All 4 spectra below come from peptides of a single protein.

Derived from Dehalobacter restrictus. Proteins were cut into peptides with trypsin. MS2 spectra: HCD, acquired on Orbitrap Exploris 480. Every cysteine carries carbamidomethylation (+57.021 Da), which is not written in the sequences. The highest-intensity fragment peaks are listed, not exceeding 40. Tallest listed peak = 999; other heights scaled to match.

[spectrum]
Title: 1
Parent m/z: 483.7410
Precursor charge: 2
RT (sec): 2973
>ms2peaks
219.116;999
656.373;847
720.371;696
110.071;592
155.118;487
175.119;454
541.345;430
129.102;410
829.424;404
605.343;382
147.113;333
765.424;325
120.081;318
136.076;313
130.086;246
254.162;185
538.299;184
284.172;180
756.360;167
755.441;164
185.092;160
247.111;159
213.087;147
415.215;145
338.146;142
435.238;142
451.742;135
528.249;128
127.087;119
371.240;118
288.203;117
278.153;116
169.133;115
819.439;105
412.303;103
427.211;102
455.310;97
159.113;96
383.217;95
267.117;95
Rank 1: M[Oxidation]VDGIM[Oxidation]IR
Confidence: 99%
Explained peaks:
175.119  y1+
288.203  y2+
435.238  y3+
605.343  y5+
720.371  y6+
819.439  y7+
247.111  b2+
371.240  y3-CH4SO+
541.345  y5-CH4SO+
656.373  y6-CH4SO+
755.441  y7-CH4SO+
219.116  a2+
451.742  precursor-CH4SO++

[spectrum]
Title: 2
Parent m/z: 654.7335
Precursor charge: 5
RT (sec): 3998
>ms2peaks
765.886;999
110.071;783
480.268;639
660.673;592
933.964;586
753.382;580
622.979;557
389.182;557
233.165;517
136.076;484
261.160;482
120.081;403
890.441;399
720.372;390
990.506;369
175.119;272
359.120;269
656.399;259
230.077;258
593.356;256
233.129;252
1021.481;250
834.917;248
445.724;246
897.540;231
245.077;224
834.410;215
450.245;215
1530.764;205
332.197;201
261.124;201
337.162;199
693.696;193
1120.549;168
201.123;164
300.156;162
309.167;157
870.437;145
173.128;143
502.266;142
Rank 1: IFAPYQINDEVLGAAHPEAIVMHCLPAHR
Confidence: 99%
Explained peaks:
175.119  y1+
480.268  y4+
593.356  y5+
753.382  y6+
890.441  y7+
445.724  y7++
1021.481  y8+
1120.549  y9+
1530.764  y13+
765.886  y13++
834.410  y14++
933.964  y17++
622.979  y17+++
990.506  y18++
660.673  y18+++
693.696  y19+++
261.160  b2+
332.197  b3+
720.372  b6+
870.437  b16++
233.165  a2+
230.077  internal ND
233.129  internal PY-CO
245.077  internal DE
261.124  internal PY
337.162  internal GAAH
359.120  internal NDE
389.182  internal PYQ
502.266  internal PYQI
110.071  immonium H
120.081  immonium F
136.076  immonium Y
834.917  y14++ M+1

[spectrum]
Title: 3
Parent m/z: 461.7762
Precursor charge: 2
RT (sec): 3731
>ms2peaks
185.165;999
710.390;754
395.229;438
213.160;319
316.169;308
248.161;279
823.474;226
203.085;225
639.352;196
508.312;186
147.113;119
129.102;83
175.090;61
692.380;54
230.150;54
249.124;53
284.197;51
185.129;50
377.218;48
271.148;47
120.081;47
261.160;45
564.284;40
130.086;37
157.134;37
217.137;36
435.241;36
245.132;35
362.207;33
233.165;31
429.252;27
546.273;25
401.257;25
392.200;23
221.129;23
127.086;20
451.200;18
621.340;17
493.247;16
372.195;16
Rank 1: VLAMIFTK
Confidence: 99%
Explained peaks:
147.113  y1+
248.161  y2+
395.229  y3+
508.312  y4+
639.352  y5+
710.390  y6+
823.474  y7+
213.160  b2+
284.197  b3+
129.102  y1-H2O+
130.086  y1-NH3+
230.150  y2-H2O+
377.218  y3-H2O+
621.340  y5-H2O+
692.380  y6-H2O+
185.165  a2+
157.134  internal LA-CO
175.090  internal AM-CO
185.129  internal LA
203.085  internal AM
217.137  internal MI-CO
221.129  internal FT-CO
233.165  internal IF-CO
245.132  internal MI
249.124  internal FT
261.160  internal IF
316.169  internal LAM
362.207  internal IFT
392.200  internal MIF
429.252  internal LAMI
493.247  internal MIFT
120.081  immonium F

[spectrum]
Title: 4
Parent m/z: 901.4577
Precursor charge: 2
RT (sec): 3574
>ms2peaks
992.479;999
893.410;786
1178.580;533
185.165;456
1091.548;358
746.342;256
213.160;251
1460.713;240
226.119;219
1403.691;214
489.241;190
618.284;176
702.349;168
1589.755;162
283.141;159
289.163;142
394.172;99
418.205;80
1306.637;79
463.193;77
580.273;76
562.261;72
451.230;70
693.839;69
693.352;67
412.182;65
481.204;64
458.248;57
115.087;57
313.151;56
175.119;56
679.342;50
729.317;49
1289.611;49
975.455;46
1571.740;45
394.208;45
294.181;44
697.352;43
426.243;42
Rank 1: VIEGPQSVVFQEAENR
Confidence: 99%
Explained peaks:
175.119  y1+
289.163  y2+
418.205  y3+
489.241  y4+
618.284  y5+
746.342  y6+
893.410  y7+
992.479  y8+
1091.548  y9+
1178.580  y10+
1306.637  y11+
1403.691  y12+
702.349  y12++
1460.713  y13+
1589.755  y14+
213.160  b2+
729.317  y6-NH3+
975.455  y8-NH3+
1289.611  y11-NH3+
693.839  y12-NH3++
1571.740  y14-H2O+
693.352  b7-H2O+
185.165  a2+
226.119  internal PQ
283.141  internal GPQ
313.151  internal PQS
412.182  internal EGPQ

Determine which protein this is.
Ornithine carbamoyltransferase (argF, A0A857DND0).

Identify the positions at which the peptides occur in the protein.
VLAMIFTK (52-59), MVDGIMIR (105-112), IFAPYQINDEVLGAAHPEAIVMHCLPAHR (251-279), VIEGPQSVVFQEAENR (287-302).

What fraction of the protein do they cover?
The sequence coverage is 61 of 314 residues, equal to 19%.